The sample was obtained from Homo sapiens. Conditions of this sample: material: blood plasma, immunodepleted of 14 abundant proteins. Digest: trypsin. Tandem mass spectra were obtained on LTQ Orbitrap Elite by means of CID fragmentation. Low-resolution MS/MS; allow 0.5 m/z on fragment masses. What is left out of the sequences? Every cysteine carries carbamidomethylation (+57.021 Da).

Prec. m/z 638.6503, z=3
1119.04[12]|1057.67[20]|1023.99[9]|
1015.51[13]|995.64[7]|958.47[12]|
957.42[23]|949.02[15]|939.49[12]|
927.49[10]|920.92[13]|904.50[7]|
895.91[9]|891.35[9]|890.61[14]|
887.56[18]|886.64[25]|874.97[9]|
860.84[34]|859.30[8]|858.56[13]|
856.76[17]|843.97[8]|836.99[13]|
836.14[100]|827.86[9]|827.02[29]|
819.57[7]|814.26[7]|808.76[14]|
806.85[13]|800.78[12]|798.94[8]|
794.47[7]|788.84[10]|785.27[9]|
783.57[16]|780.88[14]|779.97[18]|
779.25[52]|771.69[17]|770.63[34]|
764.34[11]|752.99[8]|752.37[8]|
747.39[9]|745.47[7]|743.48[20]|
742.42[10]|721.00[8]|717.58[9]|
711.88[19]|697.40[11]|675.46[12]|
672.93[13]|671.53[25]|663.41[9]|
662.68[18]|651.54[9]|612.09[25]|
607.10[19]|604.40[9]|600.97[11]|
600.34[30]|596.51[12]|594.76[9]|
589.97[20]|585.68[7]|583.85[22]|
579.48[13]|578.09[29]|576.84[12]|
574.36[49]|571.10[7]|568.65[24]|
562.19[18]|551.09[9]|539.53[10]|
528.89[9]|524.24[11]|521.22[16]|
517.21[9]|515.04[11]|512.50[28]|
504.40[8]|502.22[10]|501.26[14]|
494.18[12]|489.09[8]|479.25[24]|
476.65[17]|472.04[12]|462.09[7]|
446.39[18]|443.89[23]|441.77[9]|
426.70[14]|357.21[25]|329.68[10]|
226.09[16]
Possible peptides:
1) DKICDLLVANNHFAHF - confident
Modifications: only the fixed ones
Molecular formula: C86H128N24O24S
Calculated monoisotopic mass: 1912.9254 Da
Error: +1.9 ppm
Share of listed intensity explained: 24%
Bonds covered: 8 of 15
Organism: Homo sapiens
Termini: one end was not made by the enzyme
Residues the ladder does not order: D1-K2, D5-L6, V8-A9, N10-H12, F13-H15
Assignments: y4 at 521.22, y9 2+ at 528.89, y10 2+ at 585.68, y13 2+ at 779.25, y14 2+ at 836.14, b3 at 357.21, b4 at 517.21, b6 at 745.47, b7 at 858.56, b9 2+ at 515.04, b12 2+ at 697.40, b15 2+ at 874.97, b2-H2O at 226.09, y8 2+ or b8 2+ at 479.25, b13 2+ or y13-H2O 2+ at 770.63, y8 or b8 at 957.42